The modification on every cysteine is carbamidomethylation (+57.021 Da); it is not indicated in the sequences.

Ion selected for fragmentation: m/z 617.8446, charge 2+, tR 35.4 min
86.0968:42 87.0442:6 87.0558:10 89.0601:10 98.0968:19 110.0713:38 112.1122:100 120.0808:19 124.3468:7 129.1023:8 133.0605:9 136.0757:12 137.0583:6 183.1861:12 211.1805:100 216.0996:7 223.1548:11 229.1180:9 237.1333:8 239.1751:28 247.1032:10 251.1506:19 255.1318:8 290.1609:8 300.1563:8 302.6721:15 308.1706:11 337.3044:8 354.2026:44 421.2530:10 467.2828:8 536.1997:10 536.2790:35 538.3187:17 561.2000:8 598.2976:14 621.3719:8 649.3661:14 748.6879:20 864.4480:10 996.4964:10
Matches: {"(+26)-VLDLAVHITNN": "highly likely, 90%"}
Calculated mass: 1233.6717 Da | Precursor error: +2.4 ppm | Source protein: Glyceraldehyde-3-phosphate dehydrogenase (PF3D7_1462800, Q8IKK7) | Position in protein: 327-337 | Organism: Plasmodium falciparum | Precursor neutral mass: 1233.675 Da | Residues whose order the peaks leave open: V1-L2, H7-T9
Fragment assignments:
211.1805,a2
354.2026,b3
86.0968,L/I immonium
110.0713,H immonium
239.1751,b2
98.0968,a1
251.1506,int(HI)
538.3187,b5
598.2976,y5
223.1548,int(HI-CO)
308.1706,int(AVH)
247.1032,y2
996.4964,y9
864.4480,y8-NH3
87.0558,N immonium
421.2530,int(LAVH)
229.1180,int(LD)
133.0605,y1
237.1333,int(VH)
467.2828,b4
300.1563,int(DLA)
216.0996,int(TN)

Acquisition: Taxonomy: Plasmodium falciparum 3D7. Recorded for this sample: material: asexual blood-stage parasites (saponin-isolated); extract: anti-HA immunoprecipitate. The enzyme used for digestion was trypsin. Measured on Q Exactive HF (HCD).